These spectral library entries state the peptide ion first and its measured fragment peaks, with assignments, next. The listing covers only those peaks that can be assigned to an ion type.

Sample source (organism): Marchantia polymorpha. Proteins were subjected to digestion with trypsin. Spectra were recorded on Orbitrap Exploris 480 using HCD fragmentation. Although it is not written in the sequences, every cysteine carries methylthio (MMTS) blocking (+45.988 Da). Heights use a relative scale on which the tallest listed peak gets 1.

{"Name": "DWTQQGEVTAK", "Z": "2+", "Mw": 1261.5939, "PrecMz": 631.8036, "ms2": [[129.102, 0.299, "y1-H2O"], [130.086, 0.112, "y1-NH3"], [147.112, 0.243, "y1"], [155.081, 0.095, "int TA-H2O"], [158.092, 0.033, "int QG-CO"], [159.076, 0.042, "int GE-CO"], [159.092, 0.117, "imm. W"], [173.092, 0.036, "int TA"], [186.087, 0.048, "int QG"], [187.071, 0.056, "int GE"], [200.139, 0.037, "y2-H2O"], [201.123, 0.094, "y2-NH3"], [212.103, 0.104, "int TQ-H2O"], [218.150, 0.209, "y2"], [230.113, 0.166, "int TQ"], [257.124, 0.050, "int QQ"], [274.118, 1.000, "a2"], [284.103, 0.225, "b2-H2O"], [286.138, 0.037, "int GEV"], [297.119, 0.039, "int QGE-H2O"], [302.113, 0.555, "b2"], [315.130, 0.076, "int QGE"], [319.197, 0.330, "y3"], [385.151, 0.053, "b3-H2O"], [387.187, 0.037, "int GEVT"], [403.161, 0.058, "b3"], [414.197, 0.039, "int QGEV"], [418.265, 0.222, "y4"], [421.722, 0.096, "y8-H2O^2"], [422.217, 0.037, "y8-NH3^2"], [472.247, 0.056, "y9-H2O^2"], [513.209, 0.049, "b4-H2O"], [547.307, 0.048, "y5"], [604.329, 0.497, "y6"], [714.376, 0.115, "y7-H2O"], [715.362, 0.269, "y7-NH3"], [732.386, 0.413, "y7"], [842.431, 0.085, "y8-H2O"], [843.419, 0.296, "y8-NH3"], [860.445, 0.231, "y8"], [943.480, 0.047, "y9-H2O"], [944.470, 0.043, "y9-NH3"], [961.492, 0.628, "y9"], [1028.430, 0.091, "b9-NH3"]]}
Certainty: 0.99

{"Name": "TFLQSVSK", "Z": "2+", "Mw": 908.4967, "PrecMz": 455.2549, "ms2": [[120.081, 0.222, "imm. F"], [129.102, 0.051, "y1-H2O"], [130.086, 0.027, "y1-NH3"], [147.113, 0.048, "y1"], [159.113, 0.010, "int SV-CO"], [187.107, 0.014, "int SV"], [198.087, 0.018, "int QS-H2O"], [216.097, 0.017, "int QS"], [216.134, 0.032, "y2-H2O"], [221.128, 1.000, "a2"], [231.112, 0.011, "b2-H2O"], [233.164, 0.056, "int FL-CO"], [234.144, 0.142, "y2"], [242.150, 0.093, "int LQ"], [249.123, 0.162, "b2"], [261.160, 0.018, "int FL"], [274.139, 0.012, "int SVS"], [297.155, 0.023, "int QSV-H2O"], [311.171, 0.076, "int LQS-H2O"], [315.166, 0.016, "int QSV"], [329.181, 0.076, "int LQS"], [333.213, 0.064, "y3"], [344.196, 0.010, "b3-H2O"], [402.198, 0.010, "int QSVS"], [402.234, 0.012, "y4-H2O"], [420.245, 0.173, "y4"], [428.250, 0.011, "int LQSV"], [530.292, 0.056, "y5-H2O"], [531.276, 0.092, "y5-NH3"], [548.303, 0.137, "y5"], [643.375, 0.020, "y6-H2O"], [661.387, 0.484, "y6"], [808.455, 0.064, "y7"]]}
Certainty: 0.99